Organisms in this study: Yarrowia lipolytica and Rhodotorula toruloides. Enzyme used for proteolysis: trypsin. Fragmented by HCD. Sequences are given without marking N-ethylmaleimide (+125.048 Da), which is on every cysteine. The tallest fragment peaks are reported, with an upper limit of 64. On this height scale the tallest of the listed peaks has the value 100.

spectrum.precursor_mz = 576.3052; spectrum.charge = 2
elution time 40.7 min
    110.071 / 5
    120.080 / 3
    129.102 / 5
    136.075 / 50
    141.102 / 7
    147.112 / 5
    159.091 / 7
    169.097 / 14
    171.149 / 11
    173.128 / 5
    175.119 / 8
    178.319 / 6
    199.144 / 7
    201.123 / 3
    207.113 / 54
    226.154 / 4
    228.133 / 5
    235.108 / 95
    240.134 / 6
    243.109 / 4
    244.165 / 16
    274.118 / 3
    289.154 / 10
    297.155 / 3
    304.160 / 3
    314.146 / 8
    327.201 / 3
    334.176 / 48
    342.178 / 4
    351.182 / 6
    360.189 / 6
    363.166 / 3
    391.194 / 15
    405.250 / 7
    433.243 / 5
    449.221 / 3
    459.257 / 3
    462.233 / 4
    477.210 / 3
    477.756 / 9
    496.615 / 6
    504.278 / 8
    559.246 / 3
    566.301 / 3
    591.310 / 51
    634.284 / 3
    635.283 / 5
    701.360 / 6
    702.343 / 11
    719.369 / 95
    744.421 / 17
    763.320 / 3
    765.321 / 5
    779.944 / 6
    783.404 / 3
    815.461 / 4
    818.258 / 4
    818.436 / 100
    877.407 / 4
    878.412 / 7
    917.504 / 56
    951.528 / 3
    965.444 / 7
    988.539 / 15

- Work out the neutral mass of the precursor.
  Subtract 1.00728 from the m/z and multiply the result by 2: 1150.596 Da.

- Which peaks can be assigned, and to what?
  136.08 -> imm. Y | 171.15 -> int VV-28 | 173.13 -> int SI-28 | 175.12 -> y1 | 199.14 -> int VV | 201.12 -> int SI | 207.11 -> a2 | 228.13 -> int VQ | 235.11 -> b2 | 304.16 -> y2 | 327.20 -> int VVQ | 334.18 -> b3 | 351.18 -> y6-18^2+ | 360.19 -> y6^2+ | 391.19 -> y3 | 405.25 -> a4 | 433.24 -> b4 | 459.26 -> y8^2+ | 504.28 -> y4 | 591.31 -> y5 | 701.36 -> y6-18 | 702.34 -> y6-17 | 719.37 -> y6 | 818.44 -> y7 | 917.50 -> y8 | 988.54 -> y9

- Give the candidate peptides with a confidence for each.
  YAVVQSISER [very high, 99%]

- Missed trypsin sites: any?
  None present.

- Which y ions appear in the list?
  y1, y2, y3, y4, y5, y6, y7, y8 and y9.